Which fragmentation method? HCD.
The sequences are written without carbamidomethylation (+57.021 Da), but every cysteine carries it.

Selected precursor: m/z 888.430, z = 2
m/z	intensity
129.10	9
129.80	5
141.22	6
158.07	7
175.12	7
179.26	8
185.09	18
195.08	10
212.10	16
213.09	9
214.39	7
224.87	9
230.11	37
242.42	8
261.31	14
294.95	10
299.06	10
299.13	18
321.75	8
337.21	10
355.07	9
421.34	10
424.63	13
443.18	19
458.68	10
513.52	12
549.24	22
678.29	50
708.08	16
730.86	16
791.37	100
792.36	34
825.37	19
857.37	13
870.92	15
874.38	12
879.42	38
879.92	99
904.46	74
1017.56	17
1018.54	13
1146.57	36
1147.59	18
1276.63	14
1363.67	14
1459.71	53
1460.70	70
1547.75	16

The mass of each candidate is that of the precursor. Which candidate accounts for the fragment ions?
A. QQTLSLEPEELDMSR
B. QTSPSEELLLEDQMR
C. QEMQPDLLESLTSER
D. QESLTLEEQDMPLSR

Option B: QTSPSEELLLEDQMR. Matched b and y ions stand at 1 for A, 9 for B, 1 for C and 1 for D.

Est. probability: 99%
Labelled peaks: 175.12 y1 | 185.09 SP internal | 212.10 b2-18 | 213.09 b2-17 | 230.11 b2 | 299.13 b3-18 | 443.18 PSEE internal | 549.24 y4 | 678.29 y5 | 791.37 y6 | 879.42 precursor-18^2 | 879.92 precursor-17^2 | 904.46 y7 | 1017.56 y8 | 1146.57 y9 | 1459.71 y12 | 1460.70 y12+i